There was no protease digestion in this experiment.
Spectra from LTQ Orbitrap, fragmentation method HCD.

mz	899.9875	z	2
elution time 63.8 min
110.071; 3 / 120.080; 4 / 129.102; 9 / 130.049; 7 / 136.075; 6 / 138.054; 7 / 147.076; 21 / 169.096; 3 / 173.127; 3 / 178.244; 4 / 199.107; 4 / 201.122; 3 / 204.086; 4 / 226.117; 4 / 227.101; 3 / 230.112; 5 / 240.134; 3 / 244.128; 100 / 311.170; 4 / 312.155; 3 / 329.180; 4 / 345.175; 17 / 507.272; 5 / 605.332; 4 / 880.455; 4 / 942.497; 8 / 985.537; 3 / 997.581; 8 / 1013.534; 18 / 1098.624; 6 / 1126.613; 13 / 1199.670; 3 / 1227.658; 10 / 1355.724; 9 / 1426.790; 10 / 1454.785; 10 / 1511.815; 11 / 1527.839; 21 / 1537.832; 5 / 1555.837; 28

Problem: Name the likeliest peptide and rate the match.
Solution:
1. SLQDRGATLALTQVTPQ, 99%

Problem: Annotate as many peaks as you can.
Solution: y1 (147.076) | y2 (244.128) | y3 (345.175) | y12 (1199.670) | b2 (201.122) | b3 (329.180) | b9 (942.497) | b10 (1013.534) | b10++ (507.272) | b11 (1126.613) | b12 (1227.658) | b13 (1355.724) | b14 (1454.785) | b15 (1555.837) | y1-NH3 (130.049) | y2-H2O (226.117) | y2-NH3 (227.101) | b3-H2O (311.170) | b3-NH3 (312.155) | b12-H2O++ (605.332) | b15-H2O (1537.832) | a2 (173.127) | a10 (985.537) | a11 (1098.624) | a14 (1426.790) | a15 (1527.839) | internal TP (199.107) | internal TQ (230.112)

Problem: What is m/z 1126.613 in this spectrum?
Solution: Assignment for m/z 1126.613: b11, i.e. the first 11 residues (SLQDRGATLAL), charge 1+.

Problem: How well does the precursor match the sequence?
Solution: m/z calculated: 899.9865. Resulting error: +1.1 ppm.

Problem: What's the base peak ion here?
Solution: The peak at m/z 244.128 is y2: the last 2 residues (PQ), charge 1+.